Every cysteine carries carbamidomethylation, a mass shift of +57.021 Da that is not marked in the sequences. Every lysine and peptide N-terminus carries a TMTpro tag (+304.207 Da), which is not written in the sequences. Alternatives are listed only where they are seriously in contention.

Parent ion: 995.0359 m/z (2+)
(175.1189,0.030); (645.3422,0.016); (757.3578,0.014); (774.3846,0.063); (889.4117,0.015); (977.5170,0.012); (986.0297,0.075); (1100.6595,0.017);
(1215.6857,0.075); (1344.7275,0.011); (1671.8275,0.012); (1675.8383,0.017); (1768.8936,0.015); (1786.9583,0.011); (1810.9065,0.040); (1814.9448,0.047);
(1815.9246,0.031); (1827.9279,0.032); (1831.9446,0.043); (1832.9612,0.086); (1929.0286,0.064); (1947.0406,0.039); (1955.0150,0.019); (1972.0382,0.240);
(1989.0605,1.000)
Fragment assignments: y1 175.1189 | y5 645.3422 | y6-NH3 757.3578 | y6 774.3846 | y7 889.4117 | precursor-H2O++ 986.0297 | b4 1100.6595 | b5 1215.6857 | b6 1344.7275 | a10 1786.9583 | b10 1814.9448 | precursor 1989.0605
Best candidate: YKAEDEANRER [highly likely]
Monoisotopic mass: 1988.0572 Da | Explained intensity: 68% | Cleavages seen: 4 of 10 | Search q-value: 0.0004 | Protein's organism: Python bivittatus | Observed mass: 1988.057 Da | Order not shown by the fragments: Y1-E4, A7-E10

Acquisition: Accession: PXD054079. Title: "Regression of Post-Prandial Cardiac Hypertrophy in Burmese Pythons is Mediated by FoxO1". The sample originates from Python bivittatus. The sample: material: heart ventricle tissue; mixed: pooled feeding timepoints (TMT multiplex). For digestion, trypsin was used. Tandem mass spectra were obtained on Q Exactive HF-X. Fragment m/z values are singly charged equivalents where a charge could be assigned, and as recorded otherwise.